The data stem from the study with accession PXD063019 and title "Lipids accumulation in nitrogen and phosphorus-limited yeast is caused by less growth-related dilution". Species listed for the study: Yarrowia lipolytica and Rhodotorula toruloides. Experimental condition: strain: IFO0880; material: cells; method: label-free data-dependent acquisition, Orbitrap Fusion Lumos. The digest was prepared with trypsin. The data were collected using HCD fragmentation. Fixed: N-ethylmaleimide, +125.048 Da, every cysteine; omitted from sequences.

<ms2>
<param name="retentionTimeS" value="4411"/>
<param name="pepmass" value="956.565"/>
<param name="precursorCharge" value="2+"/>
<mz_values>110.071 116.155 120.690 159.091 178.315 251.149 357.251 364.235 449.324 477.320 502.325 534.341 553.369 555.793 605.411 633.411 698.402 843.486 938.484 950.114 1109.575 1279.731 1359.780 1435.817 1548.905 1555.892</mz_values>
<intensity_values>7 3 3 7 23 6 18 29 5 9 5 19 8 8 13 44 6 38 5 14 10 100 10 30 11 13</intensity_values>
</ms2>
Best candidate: LIHLGVPTAQLSEPVPLK
Posterior probability: 90%
Molecular formula: C89H150N22O24; Monoisotopic mass: 1911.1193 Da; Matched intensity: 81%
Fragment assignments: imm(H) at 110.07, int IH at 251.15, y3 at 357.25, b3 at 364.24, a4 at 449.32, b4 at 477.32, b5 at 534.34, y5 at 553.37, a6 at 605.41, b6 at 633.41, y16++ at 843.49, y12 at 1279.73, b13 at 1359.78, y14 at 1435.82, y15 at 1548.91, b15 at 1555.89